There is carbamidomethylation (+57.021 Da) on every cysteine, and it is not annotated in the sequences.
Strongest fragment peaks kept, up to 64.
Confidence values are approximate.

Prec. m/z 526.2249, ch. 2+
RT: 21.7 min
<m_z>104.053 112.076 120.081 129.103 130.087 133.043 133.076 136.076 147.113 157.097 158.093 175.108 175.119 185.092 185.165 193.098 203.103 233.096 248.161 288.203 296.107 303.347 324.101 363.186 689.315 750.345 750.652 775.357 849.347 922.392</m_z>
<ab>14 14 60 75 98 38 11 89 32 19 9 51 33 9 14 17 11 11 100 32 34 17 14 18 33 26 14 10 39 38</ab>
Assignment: TTCYYDTK [99%]
Modified residues: only the fixed ones; Formula: C45H66N10O17S; Bonds covered: 5 of 7; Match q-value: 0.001; Measured neutral mass: 1050.435 Da; Residues whose order the peaks leave open: none
Labelled peaks:
147.113	y1
248.161	y2
363.186	y3
689.315	y5
849.347	y6
203.103	b2
129.103	y1-18
130.087	y1-17
185.092	b2-18
175.108	a2
296.107	internal CY-28
324.101	internal CY
133.043	immonium C(cam)
136.076	immonium Y

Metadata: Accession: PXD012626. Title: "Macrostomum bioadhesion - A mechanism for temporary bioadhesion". Sample organism: Macrostomum lignano. Recorded for this sample: strain: DV1; material: tail tissue; extract: deglycosylated. The digestion used trypsin. Instrument: Q Exactive (fragmentation by HCD).